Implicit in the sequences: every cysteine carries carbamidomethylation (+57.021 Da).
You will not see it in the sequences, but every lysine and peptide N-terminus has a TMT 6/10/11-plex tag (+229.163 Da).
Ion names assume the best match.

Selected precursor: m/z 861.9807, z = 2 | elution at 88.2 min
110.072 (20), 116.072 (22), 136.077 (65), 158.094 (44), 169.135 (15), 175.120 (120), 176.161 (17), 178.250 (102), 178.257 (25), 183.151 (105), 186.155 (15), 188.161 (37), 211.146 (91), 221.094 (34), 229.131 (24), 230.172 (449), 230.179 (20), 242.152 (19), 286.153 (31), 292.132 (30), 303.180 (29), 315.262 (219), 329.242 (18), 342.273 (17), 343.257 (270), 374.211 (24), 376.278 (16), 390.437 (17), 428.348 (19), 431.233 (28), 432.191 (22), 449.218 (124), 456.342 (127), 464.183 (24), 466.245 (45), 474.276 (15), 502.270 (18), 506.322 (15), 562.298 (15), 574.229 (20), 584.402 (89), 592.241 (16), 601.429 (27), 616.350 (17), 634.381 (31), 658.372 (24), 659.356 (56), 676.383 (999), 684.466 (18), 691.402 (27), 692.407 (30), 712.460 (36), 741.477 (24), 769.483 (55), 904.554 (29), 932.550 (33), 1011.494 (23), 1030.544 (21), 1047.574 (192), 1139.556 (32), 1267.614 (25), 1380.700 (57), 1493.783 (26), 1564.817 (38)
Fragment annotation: imm. Y (136.077) | y1-NH3 (158.094) | y1 (175.120) | internal PI-CO (183.151) | internal PI (211.146) | internal GY (221.094) | y2-NH3 (229.131) | tag ion (230.172) | internal IQ (242.152) | y3-NH3 (286.153) | internal YGA (292.132) | y3 (303.180) | a1 (315.262) | b1 (343.257) | internal PIY (374.211) | a2 (428.348) | internal PIYG (431.233) | y4-NH3 (449.218) | b2 (456.342) | internal QGYD (464.183) | y4 (466.245) | internal PIYGA (502.270) | y5-NH3 (562.298) | b3 (584.402) | y6-NH3 (659.356) | y6 (676.383) | a4 (684.466) | b4 (712.460) | b5 (769.483) | a6 (904.554) | b6 (932.550) | y9 (1011.494) | b7-NH3 (1030.544) | b7 (1047.574) | y10 (1139.556) | y11 (1267.614) | y12 (1380.700)
Plausible peptides:
* IIQQGYDPIYGAR | 99%
Mods: only the fixed ones
Precursor error: +9.6 ppm
Backbone bonds with an ion: 10 of 12
Protein: Chaperone protein ClpB (clpB, B8FXB9)
Position in protein: 807-819
Taxon: Desulfitobacterium hafniense
Residues whose order the peaks leave open: P8-I9, G11-A12

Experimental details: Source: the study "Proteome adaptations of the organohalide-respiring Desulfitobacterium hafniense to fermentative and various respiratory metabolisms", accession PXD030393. Derived from Desulfitobacterium hafniense DCB-2. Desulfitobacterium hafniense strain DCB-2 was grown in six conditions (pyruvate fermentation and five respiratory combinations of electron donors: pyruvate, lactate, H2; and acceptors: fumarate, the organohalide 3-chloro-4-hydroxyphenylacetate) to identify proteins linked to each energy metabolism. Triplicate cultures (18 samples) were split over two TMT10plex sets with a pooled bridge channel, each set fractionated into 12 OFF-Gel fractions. Sample details: strain: DCB-2; material: cells; extract: OFF-Gel peptide fraction; fraction: 05. Protein cleavage by trypsin. Spectra from Orbitrap Fusion Lumos, fragmentation method HCD.